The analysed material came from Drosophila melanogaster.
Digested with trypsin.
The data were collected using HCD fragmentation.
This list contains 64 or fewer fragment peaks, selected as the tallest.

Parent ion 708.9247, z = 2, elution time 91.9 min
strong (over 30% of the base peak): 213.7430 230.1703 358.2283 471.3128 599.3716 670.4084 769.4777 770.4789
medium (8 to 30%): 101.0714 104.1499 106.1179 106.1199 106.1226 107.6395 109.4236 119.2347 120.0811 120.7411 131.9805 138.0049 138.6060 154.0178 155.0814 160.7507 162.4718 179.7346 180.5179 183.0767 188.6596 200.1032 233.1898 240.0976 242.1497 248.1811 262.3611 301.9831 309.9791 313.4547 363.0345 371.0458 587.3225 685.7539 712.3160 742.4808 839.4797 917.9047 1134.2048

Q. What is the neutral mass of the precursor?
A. 1415.835 Da, obtained as 2 × (m/z − 1.00728).

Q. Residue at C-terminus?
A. The residue is phenylalanine (F).

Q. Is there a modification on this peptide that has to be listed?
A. Yes, it carries a TMT 6/10/11-plex tag on the N-terminus.

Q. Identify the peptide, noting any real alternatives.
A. (tmt)-QIQAVIQAGIF
Est. probability: 0.98

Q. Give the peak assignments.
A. 101.07 [imm. Q], 120.08 [imm. F], 230.17 [whole tag], 242.15 [internal-AGI], 358.23 [b(1)], 471.31 [b(2)], 599.37 [b(3)], 670.41 [b(4)], 769.48 [b(5)]

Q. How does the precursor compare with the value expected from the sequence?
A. Taking 708.9242 as the calculated m/z, the error equals +0.6 ppm.

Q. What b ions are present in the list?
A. b1, b2, b3, b4 and b5.

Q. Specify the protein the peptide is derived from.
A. Importin subunit alpha (Pen, P52295), residues 358 to 368.